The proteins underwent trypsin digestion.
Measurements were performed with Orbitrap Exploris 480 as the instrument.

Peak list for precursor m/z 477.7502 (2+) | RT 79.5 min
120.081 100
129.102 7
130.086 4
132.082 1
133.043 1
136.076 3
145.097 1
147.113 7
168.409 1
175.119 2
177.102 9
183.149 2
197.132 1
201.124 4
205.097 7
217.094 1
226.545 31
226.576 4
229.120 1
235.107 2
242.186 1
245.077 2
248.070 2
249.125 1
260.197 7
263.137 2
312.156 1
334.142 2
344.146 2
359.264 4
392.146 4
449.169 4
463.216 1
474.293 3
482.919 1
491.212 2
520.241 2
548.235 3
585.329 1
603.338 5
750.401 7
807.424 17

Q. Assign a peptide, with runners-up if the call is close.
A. FGFEDVLK
P(correct): 99%

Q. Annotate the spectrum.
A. 120.081 = imm. F, 129.102 = y1-H2O, 130.086 = y1-NH3, 147.113 = y1, 177.102 = a2, 205.097 = b2, 242.186 = y2-H2O, 245.077 = ED internal, 260.197 = y2, 334.142 = GFE internal, 344.146 = EDV internal, 359.264 = y3, 392.146 = FED internal, 449.169 = GFED internal, 474.293 = y4, 491.212 = FEDV internal, 585.329 = y5-H2O, 603.338 = y5, 750.401 = y6, 807.424 = y7

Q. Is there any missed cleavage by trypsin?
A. The peptide contains none.

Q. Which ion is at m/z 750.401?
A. Assignment for m/z 750.401: y6, i.e. the last 6 residues (FEDVLK), charge 1+.

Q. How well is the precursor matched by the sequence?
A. Error 0.0 ppm vs. calculated m/z 477.7502.

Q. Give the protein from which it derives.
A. Formate hydrogenlyase subunit 3/multisubunit Na+/H+ antiporter, MnhD subunit (Ferpe_2015, H9UEW9), residues 53 to 60.